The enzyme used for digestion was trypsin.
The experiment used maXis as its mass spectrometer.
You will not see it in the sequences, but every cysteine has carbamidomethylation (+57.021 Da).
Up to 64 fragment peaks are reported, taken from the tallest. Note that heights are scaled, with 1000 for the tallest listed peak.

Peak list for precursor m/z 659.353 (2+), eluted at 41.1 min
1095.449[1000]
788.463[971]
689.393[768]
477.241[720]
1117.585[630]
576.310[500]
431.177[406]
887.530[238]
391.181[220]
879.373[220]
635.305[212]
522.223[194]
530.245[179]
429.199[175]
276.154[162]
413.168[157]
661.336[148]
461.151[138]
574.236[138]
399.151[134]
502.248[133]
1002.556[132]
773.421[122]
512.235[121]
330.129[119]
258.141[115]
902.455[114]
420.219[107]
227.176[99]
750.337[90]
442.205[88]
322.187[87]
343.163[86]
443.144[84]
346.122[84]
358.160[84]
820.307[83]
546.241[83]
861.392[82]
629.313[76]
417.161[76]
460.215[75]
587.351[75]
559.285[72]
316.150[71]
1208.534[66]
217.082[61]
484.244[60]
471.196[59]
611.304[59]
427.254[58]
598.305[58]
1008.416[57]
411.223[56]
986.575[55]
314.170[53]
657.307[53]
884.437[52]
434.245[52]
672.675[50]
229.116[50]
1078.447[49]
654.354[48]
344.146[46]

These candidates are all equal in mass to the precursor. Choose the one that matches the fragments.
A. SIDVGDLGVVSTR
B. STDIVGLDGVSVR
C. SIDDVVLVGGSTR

Choice C (SIDDVVLVGGSTR). Matches (b and y ions) = 4 for A, 0 for B and 12 for C.

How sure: 0.99
Fragment annotation: 229.116 [ID internal] | 314.170 [DVV internal] | 316.150 [b3] | 330.129 [DDV internal] | 344.146 [IDD internal] | 413.168 [b4-18] | 420.219 [y4] | 427.254 [DVVL internal] | 429.199 [DDVV internal] | 431.177 [b4] | 460.215 [y5-17] | 477.241 [y5] | 502.248 [a5] | 512.235 [b5-18] | 530.245 [b5] | 576.310 [y6] | 611.304 [b6-18] | 629.313 [b6] | 689.393 [y7] | 788.463 [y8] | 887.530 [y9] | 1002.556 [y10] | 1117.585 [y11]